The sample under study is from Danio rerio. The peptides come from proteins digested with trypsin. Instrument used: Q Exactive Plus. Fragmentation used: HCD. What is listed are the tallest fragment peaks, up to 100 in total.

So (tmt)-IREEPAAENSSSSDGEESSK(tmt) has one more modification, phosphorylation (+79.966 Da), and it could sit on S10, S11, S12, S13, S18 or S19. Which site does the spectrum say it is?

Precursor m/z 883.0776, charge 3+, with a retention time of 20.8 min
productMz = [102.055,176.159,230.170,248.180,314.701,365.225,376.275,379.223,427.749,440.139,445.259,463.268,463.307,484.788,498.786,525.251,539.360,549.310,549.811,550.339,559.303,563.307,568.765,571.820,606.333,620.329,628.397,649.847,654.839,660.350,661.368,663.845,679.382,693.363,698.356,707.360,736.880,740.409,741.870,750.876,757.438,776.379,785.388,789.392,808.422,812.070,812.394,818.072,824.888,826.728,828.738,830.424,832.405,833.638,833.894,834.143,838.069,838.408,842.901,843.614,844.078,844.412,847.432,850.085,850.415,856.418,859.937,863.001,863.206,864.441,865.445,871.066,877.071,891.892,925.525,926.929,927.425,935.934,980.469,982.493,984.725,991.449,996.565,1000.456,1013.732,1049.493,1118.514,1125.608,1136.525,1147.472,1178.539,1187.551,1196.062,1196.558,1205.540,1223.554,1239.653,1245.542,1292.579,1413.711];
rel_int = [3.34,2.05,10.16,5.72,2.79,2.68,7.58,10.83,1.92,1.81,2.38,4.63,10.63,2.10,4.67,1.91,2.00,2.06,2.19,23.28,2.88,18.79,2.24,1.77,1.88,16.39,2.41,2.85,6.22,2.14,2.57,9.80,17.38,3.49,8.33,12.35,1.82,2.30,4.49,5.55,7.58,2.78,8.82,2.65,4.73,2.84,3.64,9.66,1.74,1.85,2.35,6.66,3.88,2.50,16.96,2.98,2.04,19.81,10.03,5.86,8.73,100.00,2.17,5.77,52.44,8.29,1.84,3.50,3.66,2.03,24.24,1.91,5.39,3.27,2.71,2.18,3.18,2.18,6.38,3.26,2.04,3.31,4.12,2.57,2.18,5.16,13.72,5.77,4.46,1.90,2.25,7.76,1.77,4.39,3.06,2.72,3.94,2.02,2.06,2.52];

It is on S13, making the peptide (tmt)-IREEPAAENSSSS(ph)DGEESSK(tmt). The site that agrees with b12^2 at 750.876 and y8 at 1147.472 is S13 and not S12. For b11^2 at 707.360, b12^2 at 750.876 and b11 at 1413.711, S13 gives a match and placement on S11 gives none. The ion evidence from b10^2 at 663.845, b11^2 at 707.360 and b12^2 at 750.876 matches a modified S13 and not a modification on S10.

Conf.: very likely
Peaks accounted for: 102.055: E immonium | 230.170: cleaved tag | 314.701: b3^2 | 376.275: y1 | 379.223: b4^2 | 427.749: b5^2 | 463.268: b6^2 | 463.307: y2 | 498.786: b7^2 | 525.251: y8-H3PO4^2 | 550.339: y3 | 563.307: b8^2 | 568.765: y9-H3PO4^2 | 620.329: b9^2 | 628.397: b3 | 654.839: b10-H2O^2 | 661.368: y4-H2O | 663.845: b10^2 | 679.382: y4 | 698.356: b11-H2O^2 | 707.360: b11^2 | 740.409: b4-NH3 | 741.870: b12-H2O^2 | 750.876: b12^2 | 757.438: b4 | 785.388: b13-H3PO4^2 | 808.422: y5 | 842.901: b14-H3PO4^2 | 847.432: y6-H2O | 850.415: precursor-H3PO4^3 | 865.445: y6 | 877.071: precursor-H2O^3 | 891.892: b14^2 | 925.525: b6 | 935.934: b16-H3PO4^2 | 980.469: y7 | 996.565: b7 | 1000.456: b17-H3PO4^2 | 1049.493: y8-H3PO4 | 1125.608: b8 | 1136.525: y9-H3PO4 | 1147.472: y8 | 1223.554: y10-H3PO4 | 1239.653: b9 | 1413.711: b11